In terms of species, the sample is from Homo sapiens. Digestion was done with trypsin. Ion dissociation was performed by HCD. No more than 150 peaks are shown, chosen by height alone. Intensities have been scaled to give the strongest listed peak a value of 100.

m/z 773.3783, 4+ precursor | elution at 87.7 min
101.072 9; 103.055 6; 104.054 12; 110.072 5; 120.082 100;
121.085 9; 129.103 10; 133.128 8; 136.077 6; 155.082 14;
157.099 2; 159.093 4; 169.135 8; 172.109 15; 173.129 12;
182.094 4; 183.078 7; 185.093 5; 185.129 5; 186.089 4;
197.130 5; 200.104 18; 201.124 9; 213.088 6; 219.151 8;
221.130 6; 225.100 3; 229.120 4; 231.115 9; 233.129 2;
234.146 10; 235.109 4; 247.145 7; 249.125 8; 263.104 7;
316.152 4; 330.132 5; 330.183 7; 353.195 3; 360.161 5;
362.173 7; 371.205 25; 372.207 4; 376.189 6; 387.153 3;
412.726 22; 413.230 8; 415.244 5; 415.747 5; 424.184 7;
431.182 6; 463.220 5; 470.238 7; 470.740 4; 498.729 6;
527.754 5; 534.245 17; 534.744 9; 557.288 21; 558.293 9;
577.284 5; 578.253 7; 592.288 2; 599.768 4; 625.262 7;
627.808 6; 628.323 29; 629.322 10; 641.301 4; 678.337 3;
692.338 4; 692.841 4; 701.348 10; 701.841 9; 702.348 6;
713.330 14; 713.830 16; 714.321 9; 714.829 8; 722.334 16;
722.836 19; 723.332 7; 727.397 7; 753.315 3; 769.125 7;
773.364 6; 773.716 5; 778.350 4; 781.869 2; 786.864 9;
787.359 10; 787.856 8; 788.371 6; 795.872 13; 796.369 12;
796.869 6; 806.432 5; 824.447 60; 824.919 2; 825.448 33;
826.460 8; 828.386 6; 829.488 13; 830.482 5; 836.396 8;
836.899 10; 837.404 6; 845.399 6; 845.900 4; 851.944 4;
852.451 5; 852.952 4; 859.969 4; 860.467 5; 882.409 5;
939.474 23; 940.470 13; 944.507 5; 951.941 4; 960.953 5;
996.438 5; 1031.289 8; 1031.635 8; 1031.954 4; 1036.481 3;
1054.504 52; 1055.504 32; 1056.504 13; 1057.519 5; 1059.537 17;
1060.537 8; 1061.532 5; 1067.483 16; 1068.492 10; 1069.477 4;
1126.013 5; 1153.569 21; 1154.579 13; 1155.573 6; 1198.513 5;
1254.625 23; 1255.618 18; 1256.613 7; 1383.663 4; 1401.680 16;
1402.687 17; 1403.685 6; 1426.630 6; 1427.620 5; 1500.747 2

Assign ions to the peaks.
120.082 = imm(F), 824.447 = y7, 1054.504 = y9, 825.448 = y7 M+1, 1055.504 = y9 M+1, 628.323 = y5, 371.205 = y3, 939.474 = y8, 1254.625 = y11, 412.726 = y7++, 557.288 = y4, 1153.569 = y10, 722.836 = b14++ M+1, 1255.618 = y11 M+1, 200.104 = b2, 1402.687 = y12 M+1, 534.245 = b11-NH3++, 722.334 = b14++, 1067.483 = b11-NH3, 1401.680 = y12, 713.830 = b14-NH3++, 172.109 = a2, 155.082 = GP internal, 713.330 = b14-H2O++, 1056.504 = y9 M+2, 795.872 = b15++, 940.470 = y8 M+1, 1154.579 = y10 M+1, 173.129 = TV-CO internal, 796.369 = b15++ M+1, 104.054 = imm(M), 787.359 = b15-NH3++, 836.899 = b16-NH3++, 129.103 = y1-H2O, 234.146 = y2, 1068.492 = b11-NH3 M+1, 629.322 = y5 M+1, 701.348 = y12++, 786.864 = b15-H2O++, 534.744 = b11-NH3++ M+1, 231.115 = FT-H2O internal, 101.072 = a1, 558.293 = y4 M+1, 201.124 = TV internal, 121.085 = imm(F) M+1, 787.856 = b15-NH3++ M+1, 249.125 = FT internal, 169.135 = PV-CO internal, 836.396 = b16-H2O++, 413.230 = y7++ M+1, 219.151 = FV-CO internal, 625.262 = b7-H2O, 183.078 = b2-NH3, 723.332 = b14++ M+2, 727.397 = y6, 1256.613 = y11 M+2, 247.145 = FV internal, 263.104 = DF internal, 424.184 = b5-NH3, 470.238 = y8++, 769.125 = prec-NH3++++, 362.173 = DFV internal, 498.729 = b10-NH3++, 627.808 = y11++, 837.404 = b16-NH3++ M+1, 1155.573 = y10 M+2, 796.869 = b15++ M+2, 376.189 = LDF internal, 845.399 = b16++, 221.130 = FT-CO internal, 431.182 = TVDD internal, 1426.630 = b14-NH3, 213.088 = DP internal, 1403.685 = y12 M+2, 110.072 = imm(H), 330.132 = VDD internal, 360.161 = MLD internal, 996.438 = b10-NH3, 960.953 = b18-NH3++, 463.220 = FTVD internal, 197.130 = PV internal, 882.409 = b9-NH3, 527.754 = y9++, 577.284 = y10++, 1198.513 = b12-NH3, 185.093 = PS internal, 806.432 = y7-H2O, 372.207 = y3 M+1, 159.093 = imm(W), 470.740 = y8++ M+1, 599.768 = b12-NH3++, 316.152 = TVD internal, 235.109 = DF-CO internal, 845.900 = b16++ M+1, 186.089 = NA internal, 692.338 = y12-H2O++, 692.841 = y12-H2O++ M+1, 1383.663 = y12-H2O, 182.094 = b2-H2O, 229.120 = LD internal, 225.100 = HS internal, 387.153 = PSSD internal, 353.195 = y3-H2O, 1036.481 = y9-H2O, 678.337 = PVAWHS internal, 753.315 = b8-H2O, 157.099 = PS-CO internal, 1500.747 = y13

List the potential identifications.
QAGPSSDQKNAMLDFVFTVDDPVAWHSK (confident)